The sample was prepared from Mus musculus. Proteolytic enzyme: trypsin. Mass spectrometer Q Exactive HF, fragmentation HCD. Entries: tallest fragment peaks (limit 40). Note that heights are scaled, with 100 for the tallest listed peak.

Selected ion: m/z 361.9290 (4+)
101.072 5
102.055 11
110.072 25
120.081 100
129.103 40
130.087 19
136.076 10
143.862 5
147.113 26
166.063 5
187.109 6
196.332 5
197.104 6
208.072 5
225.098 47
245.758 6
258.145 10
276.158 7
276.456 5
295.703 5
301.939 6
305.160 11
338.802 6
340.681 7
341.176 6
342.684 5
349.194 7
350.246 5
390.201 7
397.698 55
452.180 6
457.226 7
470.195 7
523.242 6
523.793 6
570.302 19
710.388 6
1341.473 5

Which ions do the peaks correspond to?
y1: 147.11
y2: 276.16
y3: 390.20
b2: 225.10
b5++: 305.16
b6++: 340.68
b7++: 397.70
y1-H2O: 129.10
y1-NH3: 130.09
y2-H2O: 258.15
a2: 197.10
immonium E: 102.06
immonium H: 110.07
immonium F: 120.08

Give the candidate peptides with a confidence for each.
SHIDRANFNNEK
Reliability: almost certain
Not ruled out: none in contention